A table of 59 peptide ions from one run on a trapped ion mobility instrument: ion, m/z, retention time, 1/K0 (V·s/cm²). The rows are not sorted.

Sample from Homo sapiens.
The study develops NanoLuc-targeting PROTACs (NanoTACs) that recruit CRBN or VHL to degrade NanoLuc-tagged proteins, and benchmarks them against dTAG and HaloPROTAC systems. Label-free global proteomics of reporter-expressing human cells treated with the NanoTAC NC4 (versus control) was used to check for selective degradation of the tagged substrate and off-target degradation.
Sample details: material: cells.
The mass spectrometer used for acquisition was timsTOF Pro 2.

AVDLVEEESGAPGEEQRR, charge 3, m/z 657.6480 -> 1/K0 0.917, RT 51.8 min
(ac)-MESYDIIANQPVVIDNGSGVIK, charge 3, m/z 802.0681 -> 1/K0 1.047, RT 106.5 min
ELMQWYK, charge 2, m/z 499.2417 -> 1/K0 0.815, RT 68.5 min
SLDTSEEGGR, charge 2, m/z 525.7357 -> 1/K0 0.810, RT 13.9 min
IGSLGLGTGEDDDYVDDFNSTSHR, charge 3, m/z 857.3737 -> 1/K0 1.011, RT 85.7 min
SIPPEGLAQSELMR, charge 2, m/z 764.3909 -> 1/K0 1.016, RT 78.4 min
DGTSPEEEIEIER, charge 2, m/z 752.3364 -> 1/K0 0.979, RT 64.4 min
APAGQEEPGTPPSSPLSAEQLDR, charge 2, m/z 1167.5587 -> 1/K0 1.225, RT 70.0 min
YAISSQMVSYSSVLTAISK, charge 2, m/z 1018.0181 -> 1/K0 1.181, RT 102.0 min
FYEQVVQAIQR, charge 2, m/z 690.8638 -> 1/K0 0.965, RT 77.2 min
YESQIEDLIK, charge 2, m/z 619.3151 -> 1/K0 0.913, RT 76.4 min
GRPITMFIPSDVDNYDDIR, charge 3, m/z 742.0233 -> 1/K0 0.913, RT 92.8 min
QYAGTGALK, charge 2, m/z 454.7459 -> 1/K0 0.796, RT 35.0 min
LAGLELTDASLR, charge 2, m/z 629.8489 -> 1/K0 0.919, RT 81.9 min
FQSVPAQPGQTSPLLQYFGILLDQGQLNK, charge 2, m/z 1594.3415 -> 1/K0 1.468, RT 116.8 min
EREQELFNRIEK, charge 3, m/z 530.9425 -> 1/K0 0.807, RT 49.1 min
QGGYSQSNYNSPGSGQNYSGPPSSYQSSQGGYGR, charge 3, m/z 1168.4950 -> 1/K0 1.039, RT 59.8 min
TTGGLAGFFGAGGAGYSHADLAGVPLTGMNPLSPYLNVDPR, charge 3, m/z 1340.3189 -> 1/K0 1.217, RT 111.8 min
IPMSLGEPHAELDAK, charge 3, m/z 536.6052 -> 1/K0 0.873, RT 65.6 min
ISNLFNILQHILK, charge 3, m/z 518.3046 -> 1/K0 0.816, RT 111.3 min
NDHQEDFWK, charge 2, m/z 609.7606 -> 1/K0 0.891, RT 44.6 min
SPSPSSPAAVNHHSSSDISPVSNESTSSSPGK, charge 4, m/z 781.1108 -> 1/K0 0.934, RT 45.0 min
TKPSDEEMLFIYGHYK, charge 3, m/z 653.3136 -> 1/K0 0.927, RT 75.4 min
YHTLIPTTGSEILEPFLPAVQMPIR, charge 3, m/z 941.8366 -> 1/K0 0.961, RT 110.2 min
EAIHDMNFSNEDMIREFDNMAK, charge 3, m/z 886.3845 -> 1/K0 0.994, RT 93.9 min
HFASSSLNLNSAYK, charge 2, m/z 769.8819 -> 1/K0 1.005, RT 55.8 min
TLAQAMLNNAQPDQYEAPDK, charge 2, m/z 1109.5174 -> 1/K0 1.197, RT 79.1 min
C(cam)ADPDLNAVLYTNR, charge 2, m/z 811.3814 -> 1/K0 1.015, RT 75.5 min
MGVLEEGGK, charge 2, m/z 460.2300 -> 1/K0 0.787, RT 40.2 min
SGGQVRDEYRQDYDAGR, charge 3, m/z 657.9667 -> 1/K0 0.848, RT 35.9 min
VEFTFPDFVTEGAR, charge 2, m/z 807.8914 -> 1/K0 1.047, RT 101.2 min
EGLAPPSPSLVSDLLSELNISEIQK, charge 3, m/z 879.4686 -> 1/K0 1.031, RT 117.7 min
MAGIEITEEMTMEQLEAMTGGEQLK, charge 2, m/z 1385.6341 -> 1/K0 1.349, RT 111.5 min
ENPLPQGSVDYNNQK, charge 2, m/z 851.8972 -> 1/K0 1.035, RT 52.2 min
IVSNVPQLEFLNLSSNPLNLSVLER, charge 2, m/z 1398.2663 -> 1/K0 1.379, RT 113.9 min
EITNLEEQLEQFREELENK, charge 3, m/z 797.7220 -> 1/K0 0.946, RT 105.7 min
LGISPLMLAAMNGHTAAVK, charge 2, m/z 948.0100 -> 1/K0 1.226, RT 91.9 min
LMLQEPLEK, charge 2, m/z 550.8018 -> 1/K0 0.882, RT 65.0 min
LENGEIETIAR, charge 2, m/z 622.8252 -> 1/K0 0.889, RT 55.3 min
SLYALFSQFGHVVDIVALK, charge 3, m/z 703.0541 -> 1/K0 0.943, RT 115.3 min
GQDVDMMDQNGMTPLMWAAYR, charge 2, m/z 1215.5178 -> 1/K0 1.252, RT 103.7 min
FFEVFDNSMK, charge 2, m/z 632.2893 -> 1/K0 0.939, RT 88.3 min
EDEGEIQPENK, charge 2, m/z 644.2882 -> 1/K0 0.875, RT 32.9 min
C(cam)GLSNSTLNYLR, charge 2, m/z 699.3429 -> 1/K0 0.963, RT 70.3 min
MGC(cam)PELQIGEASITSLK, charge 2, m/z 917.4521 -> 1/K0 1.112, RT 91.4 min
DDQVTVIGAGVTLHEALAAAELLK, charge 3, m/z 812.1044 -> 1/K0 1.069, RT 111.9 min
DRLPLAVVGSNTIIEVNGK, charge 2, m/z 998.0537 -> 1/K0 1.153, RT 90.6 min
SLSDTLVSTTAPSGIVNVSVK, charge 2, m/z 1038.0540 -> 1/K0 1.193, RT 92.2 min
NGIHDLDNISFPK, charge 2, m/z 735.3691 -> 1/K0 0.998, RT 74.8 min
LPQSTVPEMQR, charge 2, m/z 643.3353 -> 1/K0 0.914, RT 52.0 min
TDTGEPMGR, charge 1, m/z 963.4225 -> 1/K0 1.347, RT 13.8 min
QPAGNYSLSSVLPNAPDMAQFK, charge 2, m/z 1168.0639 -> 1/K0 1.221, RT 98.5 min
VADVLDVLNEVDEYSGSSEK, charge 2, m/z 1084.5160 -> 1/K0 1.174, RT 105.8 min
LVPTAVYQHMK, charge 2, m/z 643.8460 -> 1/K0 0.977, RT 53.2 min
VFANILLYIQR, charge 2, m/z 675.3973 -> 1/K0 0.969, RT 102.6 min
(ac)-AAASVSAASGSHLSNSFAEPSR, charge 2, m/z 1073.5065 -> 1/K0 1.283, RT 71.1 min
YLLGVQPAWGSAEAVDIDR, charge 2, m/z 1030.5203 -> 1/K0 1.162, RT 98.1 min
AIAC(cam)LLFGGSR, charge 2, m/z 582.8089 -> 1/K0 0.883, RT 83.8 min
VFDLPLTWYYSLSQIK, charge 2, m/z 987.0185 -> 1/K0 1.158, RT 115.1 min